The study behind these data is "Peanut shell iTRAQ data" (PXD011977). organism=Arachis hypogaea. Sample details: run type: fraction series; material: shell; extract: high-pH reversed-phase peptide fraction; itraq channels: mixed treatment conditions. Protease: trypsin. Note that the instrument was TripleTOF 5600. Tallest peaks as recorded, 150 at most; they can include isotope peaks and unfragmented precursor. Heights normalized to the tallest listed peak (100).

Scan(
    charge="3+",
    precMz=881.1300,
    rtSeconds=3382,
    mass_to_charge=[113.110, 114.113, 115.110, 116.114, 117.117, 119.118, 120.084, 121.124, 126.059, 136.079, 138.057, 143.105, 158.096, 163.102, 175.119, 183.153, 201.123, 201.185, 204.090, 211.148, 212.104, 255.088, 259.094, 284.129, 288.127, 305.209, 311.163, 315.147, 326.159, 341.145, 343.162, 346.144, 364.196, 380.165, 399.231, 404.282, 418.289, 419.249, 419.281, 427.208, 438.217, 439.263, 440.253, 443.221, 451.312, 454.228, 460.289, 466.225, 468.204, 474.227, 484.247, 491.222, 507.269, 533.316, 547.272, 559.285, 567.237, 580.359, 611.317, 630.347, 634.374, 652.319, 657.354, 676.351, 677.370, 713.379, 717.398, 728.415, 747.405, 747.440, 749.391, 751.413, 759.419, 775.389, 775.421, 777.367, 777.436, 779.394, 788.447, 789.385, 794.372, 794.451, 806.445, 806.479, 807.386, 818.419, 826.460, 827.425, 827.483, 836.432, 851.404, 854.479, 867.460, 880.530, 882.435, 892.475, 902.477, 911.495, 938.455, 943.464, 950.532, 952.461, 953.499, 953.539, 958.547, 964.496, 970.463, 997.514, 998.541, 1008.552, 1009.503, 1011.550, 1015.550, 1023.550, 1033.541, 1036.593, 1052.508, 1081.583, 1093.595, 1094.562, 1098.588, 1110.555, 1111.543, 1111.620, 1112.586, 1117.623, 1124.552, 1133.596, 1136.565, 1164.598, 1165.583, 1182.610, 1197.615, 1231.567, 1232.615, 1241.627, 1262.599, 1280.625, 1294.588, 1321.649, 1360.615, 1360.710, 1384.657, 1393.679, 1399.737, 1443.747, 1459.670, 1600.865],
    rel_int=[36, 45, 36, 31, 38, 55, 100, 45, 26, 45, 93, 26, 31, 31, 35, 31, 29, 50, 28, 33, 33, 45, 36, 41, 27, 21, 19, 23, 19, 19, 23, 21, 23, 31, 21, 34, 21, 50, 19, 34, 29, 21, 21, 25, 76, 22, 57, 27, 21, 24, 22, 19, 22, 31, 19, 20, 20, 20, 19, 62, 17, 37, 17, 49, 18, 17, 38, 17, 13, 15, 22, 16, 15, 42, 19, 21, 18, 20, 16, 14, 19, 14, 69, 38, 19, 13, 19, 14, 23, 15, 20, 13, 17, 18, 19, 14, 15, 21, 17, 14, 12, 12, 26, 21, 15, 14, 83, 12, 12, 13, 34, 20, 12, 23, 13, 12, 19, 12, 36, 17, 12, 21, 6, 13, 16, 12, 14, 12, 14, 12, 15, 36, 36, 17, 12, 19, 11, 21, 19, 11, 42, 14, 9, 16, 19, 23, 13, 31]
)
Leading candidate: [iTRAQ8plex]-IDTTAFGTAVENFYMTDAITR
Reliability: firm
Chemical formula: C110[13C]7H181N28[15N]O38S
Precursor error: +24.0 ppm
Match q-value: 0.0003
Taxon: Arachis hypogaea
Observed mass: 2640.368 Da
Ions assigned:
113.110 tag reporter
114.113 tag reporter
115.110 tag reporter
116.114 tag reporter
117.117 tag reporter
119.118 tag reporter
175.119 y1
305.209 tag ion
418.289 b1
460.289 y4
533.316 b2
634.374 b3
676.351 y6
717.398 b4-H2O
788.447 b5-H2O
789.385 y7-H2O
806.445 b5
807.386 y14-H2O++
952.461 y8-H2O
953.539 b6
970.463 y8
1093.595 b8-H2O
1164.598 b9-H2O
1182.610 b9
1231.567 y10
1360.615 y11
1459.670 y12
Another precursor seems to contribute: [iTRAQ8plex]-NPNPVPIPLIDINYLVESDGR [z=3] - b3 630.347, y7 775.389, y8 938.455, y10 1165.583, y12 1393.679